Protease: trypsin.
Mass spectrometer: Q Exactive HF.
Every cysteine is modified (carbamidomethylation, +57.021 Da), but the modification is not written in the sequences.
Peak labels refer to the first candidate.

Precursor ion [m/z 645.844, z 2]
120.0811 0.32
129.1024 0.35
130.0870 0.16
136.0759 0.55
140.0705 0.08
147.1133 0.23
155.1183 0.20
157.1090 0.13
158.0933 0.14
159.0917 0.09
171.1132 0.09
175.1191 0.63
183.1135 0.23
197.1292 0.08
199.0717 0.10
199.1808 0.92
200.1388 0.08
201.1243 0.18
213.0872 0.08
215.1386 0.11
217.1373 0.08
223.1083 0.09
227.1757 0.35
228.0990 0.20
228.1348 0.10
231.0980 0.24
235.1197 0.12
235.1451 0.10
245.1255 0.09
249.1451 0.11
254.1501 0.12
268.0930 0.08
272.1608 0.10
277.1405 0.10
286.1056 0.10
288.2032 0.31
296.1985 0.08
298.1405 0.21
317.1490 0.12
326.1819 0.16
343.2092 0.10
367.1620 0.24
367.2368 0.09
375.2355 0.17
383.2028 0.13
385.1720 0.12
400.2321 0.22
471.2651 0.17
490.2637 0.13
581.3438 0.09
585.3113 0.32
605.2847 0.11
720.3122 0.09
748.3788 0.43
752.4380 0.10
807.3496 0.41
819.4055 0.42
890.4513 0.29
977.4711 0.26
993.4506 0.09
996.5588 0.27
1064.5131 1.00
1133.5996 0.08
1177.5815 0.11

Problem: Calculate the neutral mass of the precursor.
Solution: 1289.673 Da, calculated as (m/z − 1.00728) × 2.

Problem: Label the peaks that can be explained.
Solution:
mz,ion
175.1191,y1 +R
343.2092,y3 +PA
400.2321,y4 +G
471.2651,y5 +A
585.3113,y6 +N
748.3788,y7 +Y
819.4055,y8 +A
890.4513,y9 +A
977.4711,y10 +S
1064.5131,y11 +S
1177.5815,y12 +L
227.1757,b2 +IL
157.1090,y1-18
158.0933,y1-17
326.1819,y3-17
383.2028,y4-17
296.1985,b3-18
199.1808,a2
183.1135,internal LS-18
201.1243,internal LS
136.0759,immonium Y

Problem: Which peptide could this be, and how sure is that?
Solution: ILSSAAYNAGPAR
Confidence: almost certain, 99%

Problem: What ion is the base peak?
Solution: Assignment for m/z 1064.5131: y11, i.e. the last 11 residues (SSAAYNAGPAR), charge 1+.